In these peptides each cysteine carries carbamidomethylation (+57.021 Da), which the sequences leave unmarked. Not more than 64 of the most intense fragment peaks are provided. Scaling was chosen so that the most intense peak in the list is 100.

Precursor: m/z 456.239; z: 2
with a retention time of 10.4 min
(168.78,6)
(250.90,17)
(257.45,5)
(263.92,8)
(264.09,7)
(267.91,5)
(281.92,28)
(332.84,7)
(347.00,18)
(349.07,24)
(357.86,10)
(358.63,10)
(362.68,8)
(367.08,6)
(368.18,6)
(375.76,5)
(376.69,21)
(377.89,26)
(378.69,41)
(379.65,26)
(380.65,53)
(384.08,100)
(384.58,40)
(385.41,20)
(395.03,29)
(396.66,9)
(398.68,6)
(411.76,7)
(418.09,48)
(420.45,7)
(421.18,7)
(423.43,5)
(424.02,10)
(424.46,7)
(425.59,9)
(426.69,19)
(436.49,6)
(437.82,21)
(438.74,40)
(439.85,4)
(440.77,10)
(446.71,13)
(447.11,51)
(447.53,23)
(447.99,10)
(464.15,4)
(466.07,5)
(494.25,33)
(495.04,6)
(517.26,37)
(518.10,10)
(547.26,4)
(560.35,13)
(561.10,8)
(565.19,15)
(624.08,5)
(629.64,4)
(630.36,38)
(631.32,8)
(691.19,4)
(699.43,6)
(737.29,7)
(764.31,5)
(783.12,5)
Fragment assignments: y3 +GDR = 347.00, y4 +A = 418.09, y5 +V = 517.26, y6 +L = 630.36, y7(2+) +H = 384.08, b3 +SGH = 281.92, b4 +L = 395.03, b5 +V = 494.25, b6 +A = 565.19, b8 +GD = 737.29, b3-H2O = 263.92, b6-H2O = 547.26, a4 = 367.08, prec-H2O(2+) = 447.11, y5 13C = 518.10, y6 13C = 631.32
Sequence: SGHLVAGDR
ID confidence: very strong
Other possibilities: none close
Mods: none
Chemical formula: C37H62N14O13
Calculated mass: 910.4621 Da
Explained intensity: 42%
Cleavages seen: 6 of 8
Neutral mass: 910.463 Da

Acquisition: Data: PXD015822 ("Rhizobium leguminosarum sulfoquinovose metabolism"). The specimen is from Rhizobium cf. leguminosarum. Sample conditions: material: whole cell lysate; treatment: sulfoquinovose. Digested with trypsin. For these measurements the instrument was LTQ Orbitrap Elite and fragmentation was done by CID. Fragment m/z values are accurate only to about 0.5.